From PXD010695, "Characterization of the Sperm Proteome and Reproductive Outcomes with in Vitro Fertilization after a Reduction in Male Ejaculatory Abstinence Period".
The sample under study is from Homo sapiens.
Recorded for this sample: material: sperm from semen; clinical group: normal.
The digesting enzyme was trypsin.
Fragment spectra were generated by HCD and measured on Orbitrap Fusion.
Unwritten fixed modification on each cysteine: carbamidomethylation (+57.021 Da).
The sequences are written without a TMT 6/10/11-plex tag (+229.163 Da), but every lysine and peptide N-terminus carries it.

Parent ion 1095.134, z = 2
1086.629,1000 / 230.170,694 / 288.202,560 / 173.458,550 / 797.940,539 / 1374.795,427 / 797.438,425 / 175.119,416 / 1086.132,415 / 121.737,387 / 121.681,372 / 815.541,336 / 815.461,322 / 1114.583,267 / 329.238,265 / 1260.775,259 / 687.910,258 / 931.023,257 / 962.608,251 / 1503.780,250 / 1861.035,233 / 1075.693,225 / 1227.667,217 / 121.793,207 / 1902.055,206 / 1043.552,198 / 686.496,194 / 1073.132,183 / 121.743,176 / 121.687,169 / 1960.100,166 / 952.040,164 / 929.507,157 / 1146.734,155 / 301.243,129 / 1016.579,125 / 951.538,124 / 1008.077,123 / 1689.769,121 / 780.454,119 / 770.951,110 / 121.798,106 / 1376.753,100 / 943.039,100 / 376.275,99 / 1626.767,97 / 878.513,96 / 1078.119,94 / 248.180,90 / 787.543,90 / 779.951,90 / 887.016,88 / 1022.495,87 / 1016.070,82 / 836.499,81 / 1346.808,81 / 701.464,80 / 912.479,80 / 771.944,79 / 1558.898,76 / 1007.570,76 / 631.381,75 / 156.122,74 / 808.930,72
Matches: {"VKEFLANNPSLTEIR": "high, 99%"}
Molecular formula: C93[13C]8H167N23[15N]2O28
Calculated monoisotopic mass: 2188.2621 Da
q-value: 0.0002
Source protein: Dynein axonemal heavy chain 8 (DNAH8, Q96JB1)
Location: 1022-1036
Observed mass: 2188.253 Da
Residues the ladder does not order: P9-S10
Ion assignments: 175.119 is y1; 288.202 is y2; 631.381 is y5; 815.461 is y7; 929.507 is y8; 1043.552 is y9; 1114.583 is y10; 1227.667 is y11; 1503.780 is y13; 1861.035 is y14; 931.023 is y14 2+; 329.238 is b1; 686.496 is b2; 815.541 is b3; 962.608 is b4; 1075.693 is b5; 1146.734 is b6; 1260.775 is b7; 687.910 is b8 2+; 1558.898 is b10; 779.951 is b10 2+; 836.499 is b11 2+; 887.016 is b12 2+; 1902.055 is b13; 951.538 is b13 2+; 1008.077 is b14 2+; 912.479 is y8-NH3; 770.951 is b10-H2O 2+; 878.513 is b12-NH3 2+; 301.243 is a1; 787.543 is a3; 1086.132 is prec-H2O 2+; 1086.629 is prec-NH3 2+; 230.170 is whole tag; 780.454 is b10 2+ isotope; 952.040 is b13 2+ isotope